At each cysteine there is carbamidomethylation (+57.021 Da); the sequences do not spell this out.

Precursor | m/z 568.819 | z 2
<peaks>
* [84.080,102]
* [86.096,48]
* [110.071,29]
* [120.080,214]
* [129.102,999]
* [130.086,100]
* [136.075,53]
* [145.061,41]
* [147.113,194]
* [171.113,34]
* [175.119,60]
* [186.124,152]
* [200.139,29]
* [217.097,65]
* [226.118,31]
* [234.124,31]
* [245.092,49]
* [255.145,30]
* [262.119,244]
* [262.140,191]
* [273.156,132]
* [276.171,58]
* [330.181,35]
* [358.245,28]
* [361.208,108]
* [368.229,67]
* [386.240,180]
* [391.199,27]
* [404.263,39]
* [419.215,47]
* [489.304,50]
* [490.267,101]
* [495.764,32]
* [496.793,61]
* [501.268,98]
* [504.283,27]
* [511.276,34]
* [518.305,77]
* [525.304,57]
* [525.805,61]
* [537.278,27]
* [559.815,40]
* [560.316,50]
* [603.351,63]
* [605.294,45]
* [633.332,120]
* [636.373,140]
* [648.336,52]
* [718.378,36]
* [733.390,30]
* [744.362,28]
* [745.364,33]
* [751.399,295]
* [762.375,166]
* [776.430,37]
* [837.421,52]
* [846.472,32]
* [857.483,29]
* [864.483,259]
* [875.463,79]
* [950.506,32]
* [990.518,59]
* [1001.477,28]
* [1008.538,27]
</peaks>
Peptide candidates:
#1 SGKIDFKVDK (very high, 99%)
Modified residues: none
Monoisotopic mass: 1135.6237 Da
Explained intensity: 72%
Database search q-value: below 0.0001
Protein match: Large ribosomal subunit protein uL1 (rplA, A0A0H5B650)
Protein's organism: Prevotella intermedia
Precursor neutral mass: 1135.623 Da
Marked peaks: Imm-K-NH3 (84.080), Imm-L/I (86.096), Imm-F (120.080), y1-H2O (129.102), y1-NH3 (130.086), b2 (145.061), y1 (147.113), internal-GK (186.124), b3-H2O (255.145), y2 (262.140), b3 (273.156), internal-FK (276.171), a4 (358.245), y3 (361.208), b4-H2O (368.229), b4 (386.240), internal-DFK (391.199), y4 (489.304), internal-DFKV (490.267), b9^2 (495.764), y8^2 (496.793), b5 (501.268), internal-KIDF (504.283), y9^2 (525.304), y9^2 iso1 (525.805), prec-H2O^2 (559.815), prec-H2O^2 iso1 (560.316), y5 (636.373), b6 (648.336), y6-H2O (733.390), y6 (751.399), b7 (776.430), y7-H2O (846.472), b8-H2O (857.483), y7 (864.483), b9 (990.518)

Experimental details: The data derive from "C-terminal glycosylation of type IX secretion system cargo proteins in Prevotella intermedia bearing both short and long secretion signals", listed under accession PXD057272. The analysed material came from Prevotella intermedia ATCC 25611 = DSM 20706. The protease here was trypsin. Acquisition was done on Orbitrap Fusion Lumos.